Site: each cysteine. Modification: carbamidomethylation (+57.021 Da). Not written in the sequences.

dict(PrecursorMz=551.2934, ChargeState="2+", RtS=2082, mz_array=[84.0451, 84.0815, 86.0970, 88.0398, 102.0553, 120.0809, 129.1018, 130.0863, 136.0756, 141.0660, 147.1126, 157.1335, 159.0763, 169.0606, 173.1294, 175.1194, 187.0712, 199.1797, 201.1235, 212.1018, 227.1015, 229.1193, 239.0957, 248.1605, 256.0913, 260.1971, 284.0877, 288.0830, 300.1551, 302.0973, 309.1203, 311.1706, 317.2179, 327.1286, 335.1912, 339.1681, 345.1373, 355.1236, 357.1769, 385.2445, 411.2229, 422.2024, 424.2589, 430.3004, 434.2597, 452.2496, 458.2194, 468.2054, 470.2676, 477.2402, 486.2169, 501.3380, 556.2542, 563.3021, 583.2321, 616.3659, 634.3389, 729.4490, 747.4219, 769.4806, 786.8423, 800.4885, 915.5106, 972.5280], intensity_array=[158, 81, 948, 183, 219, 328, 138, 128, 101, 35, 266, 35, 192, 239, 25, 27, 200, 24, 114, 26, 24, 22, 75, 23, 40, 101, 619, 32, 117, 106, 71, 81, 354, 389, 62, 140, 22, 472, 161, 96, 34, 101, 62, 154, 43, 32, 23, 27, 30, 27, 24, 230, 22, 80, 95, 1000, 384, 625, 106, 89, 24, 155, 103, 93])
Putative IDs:
1) EGDALDALGLK (prob. 99%)
Modifications: none | Molecular formula: C47H80N12O18 | Calculated mass: 1100.5714 Da | Intensity explained: 73% | Neutral mass: 1100.572 Da | Order not shown by the fragments: none
Peaks accounted for:
  616.3659 y6+
  86.0970 immonium L/I
  729.4490 y7+
  284.0877 b3-H2O+
  355.1236 b4-H2O+
  317.2179 y3+
  147.1126 y1+
  169.0606 b2-H2O+
  501.3380 y5+
  102.0553 a1+
  187.0712 b2+
  159.0763 a2+
  88.0398 immonium D
  357.1769 internal GDAL
  84.0451 immonium E-H2O
  800.4885 y8+
  430.3004 y4+
  129.1018 y1-H2O+
  130.0863 y1-NH3+
  300.1551 internal DAL
  201.1235 internal LD-CO
  302.0973 b3+
  915.5106 y9+
  260.1971 y2+
  583.2321 b6-H2O+
  972.5280 y10+
  84.0815 immonium K-NH3
  468.2054 b5-H2O+
  486.2169 b5+
  229.1193 internal LD

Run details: Species of origin: Homo sapiens. Sample conditions: run type: fraction series; strain: Hep3B; material: cells; health: hepatocellular carcinoma; method: Q Exactive, data-dependent LC-MS/MS; fraction: fraction 2. The experiment used HCD for fragmentation.